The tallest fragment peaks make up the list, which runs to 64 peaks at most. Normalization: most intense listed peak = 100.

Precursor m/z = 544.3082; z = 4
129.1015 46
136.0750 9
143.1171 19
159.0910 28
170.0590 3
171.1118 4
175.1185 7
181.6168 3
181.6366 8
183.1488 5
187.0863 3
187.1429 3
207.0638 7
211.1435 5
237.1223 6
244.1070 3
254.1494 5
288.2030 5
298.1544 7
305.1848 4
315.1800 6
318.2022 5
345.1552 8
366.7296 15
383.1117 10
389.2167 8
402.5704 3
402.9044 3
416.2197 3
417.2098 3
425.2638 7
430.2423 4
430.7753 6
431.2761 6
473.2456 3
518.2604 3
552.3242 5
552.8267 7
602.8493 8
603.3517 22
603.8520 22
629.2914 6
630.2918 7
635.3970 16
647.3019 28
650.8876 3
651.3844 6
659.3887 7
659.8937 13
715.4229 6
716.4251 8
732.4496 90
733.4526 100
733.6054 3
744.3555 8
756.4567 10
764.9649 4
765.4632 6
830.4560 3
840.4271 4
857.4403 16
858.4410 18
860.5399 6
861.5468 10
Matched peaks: y1 (175.1185), y2 (288.2030), y3 (425.2638), y5 (635.3970), y5(2+) (318.2022), y6 (732.4496), y6(2+) (366.7296), y7 (860.5399), y7(2+) (430.7753), y9(2+) (552.3242), y10(2+) (602.8493), y11(2+) (659.3887), b2 (171.1118), b3 (254.1494), b4 (417.2098), b5 (518.2604), b6 (647.3019), b7 (744.3555), b8 (857.4403), y6-NH3 (715.4229), b6-H2O (629.2914), a2 (143.1171), a4 (389.2167), int PL-CO (183.1488), int PL (211.1435), int GW (244.1070), int WK (315.1800), int TGW (345.1552), int TGWK (473.2456), imm. Y (136.0750), imm. W (159.0910), y7(2+) isotope (431.2761)
Best candidate: GIT(-h2o)YTEPLLTGWKPPLHIR
Match confidence: 40%
Close rivals: GITYT(-h2o)EPLLTGWKPPLHIR, probability 35%; GITYTE(-h2o)PLLTGWKPPLHIR, probability 15%
Protein match: DEAD-box ATP-dependent RNA helicase 35 (RH35, Q9LU46)
Residues: 100-118
Observed mass: 2173.204 Da

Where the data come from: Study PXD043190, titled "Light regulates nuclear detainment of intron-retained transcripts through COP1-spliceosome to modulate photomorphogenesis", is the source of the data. Species of origin: Arabidopsis thaliana. The sample: genotype: DCS2 overexpression (YFP tag); treatment: immunoprecipitation bait DCS2 (YFP tag). Enzymatic digestion was performed using trypsin. The spectra come from Orbitrap Fusion, and fragmentation was by HCD.